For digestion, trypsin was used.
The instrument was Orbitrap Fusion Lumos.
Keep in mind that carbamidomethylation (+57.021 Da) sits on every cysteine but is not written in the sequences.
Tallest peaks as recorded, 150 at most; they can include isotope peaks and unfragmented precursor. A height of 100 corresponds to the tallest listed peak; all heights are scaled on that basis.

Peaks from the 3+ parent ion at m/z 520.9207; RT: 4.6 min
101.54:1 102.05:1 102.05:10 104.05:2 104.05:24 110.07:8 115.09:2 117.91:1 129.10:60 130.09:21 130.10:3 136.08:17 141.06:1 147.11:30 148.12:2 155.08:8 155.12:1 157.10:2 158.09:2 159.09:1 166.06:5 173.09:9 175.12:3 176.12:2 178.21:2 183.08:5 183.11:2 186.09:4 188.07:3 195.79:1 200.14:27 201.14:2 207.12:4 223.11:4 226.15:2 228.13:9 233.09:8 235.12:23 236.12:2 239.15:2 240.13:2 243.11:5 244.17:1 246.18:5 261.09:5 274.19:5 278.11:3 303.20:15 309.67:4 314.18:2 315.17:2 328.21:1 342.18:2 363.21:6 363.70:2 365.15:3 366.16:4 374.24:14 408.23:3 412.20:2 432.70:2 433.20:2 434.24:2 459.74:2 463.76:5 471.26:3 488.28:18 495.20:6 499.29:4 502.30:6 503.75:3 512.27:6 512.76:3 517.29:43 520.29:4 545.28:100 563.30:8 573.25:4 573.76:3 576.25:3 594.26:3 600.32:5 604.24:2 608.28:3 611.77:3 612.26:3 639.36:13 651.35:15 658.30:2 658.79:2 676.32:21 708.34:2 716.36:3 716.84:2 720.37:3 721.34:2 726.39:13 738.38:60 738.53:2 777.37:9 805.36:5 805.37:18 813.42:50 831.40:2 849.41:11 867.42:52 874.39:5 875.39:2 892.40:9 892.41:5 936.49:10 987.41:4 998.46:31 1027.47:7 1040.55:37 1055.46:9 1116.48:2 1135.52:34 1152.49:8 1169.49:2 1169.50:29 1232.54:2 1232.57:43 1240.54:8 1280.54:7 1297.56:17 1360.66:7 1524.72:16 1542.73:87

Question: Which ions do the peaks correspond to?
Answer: 147.11 = y1, 246.18 = y2, 303.20 = y3, 374.24 = y4, 488.28 = y5, 651.35 = y6, 738.38 = y7, 867.42 = y8, 998.46 = y9, 1135.52 = y10, 1232.57 = y11, 1360.66 = y12, 716.36 = y13++, 563.30 = b5, 412.20 = b7++, 594.26 = b10++, 658.30 = b12++, 129.10 = y1-H2O, 130.09 = y1-NH3, 471.26 = y5-NH3, 720.37 = y7-H2O, 721.34 = y7-NH3, 849.41 = y8-H2O, 608.28 = y11-NH3++, 183.08 = b2-H2O, 408.23 = b4-H2O, 545.28 = b5-H2O, 676.32 = b6-H2O, 805.36 = b7-H2O, 892.40 = b8-H2O, 1055.46 = b9-H2O, 1169.50 = b10-H2O, 1240.54 = b11-H2O, 1297.56 = b12-H2O, 102.05 = a1, 173.09 = a2, 157.10 = internal GV, 158.09 = internal NA-CO, 186.09 = internal NA, 200.14 = internal AK, 207.12 = internal PH-CO, 226.15 = internal KP, 228.13 = internal AGV, 233.09 = internal ME-CO, 235.12 = internal PH, 243.11 = internal NAG, 261.09 = internal ME, 278.11 = internal YN, 342.18 = internal NAGV, 363.21 = internal KPH, 365.15 = internal SYN, 366.16 = internal PHM, 495.20 = internal PHME, 104.05 = imm. M, 110.07 = imm. H, 136.08 = imm. Y, 130.10 = y1-H2O iso1, 148.12 = y1 iso1, 201.14 = internal AK iso1, 236.12 = internal PH iso1

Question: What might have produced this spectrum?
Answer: EAKPHMESYNAGVK
Estimated confidence: very strong, 99%
Competing matches: none close

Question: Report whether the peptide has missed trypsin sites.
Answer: No missed cleavages.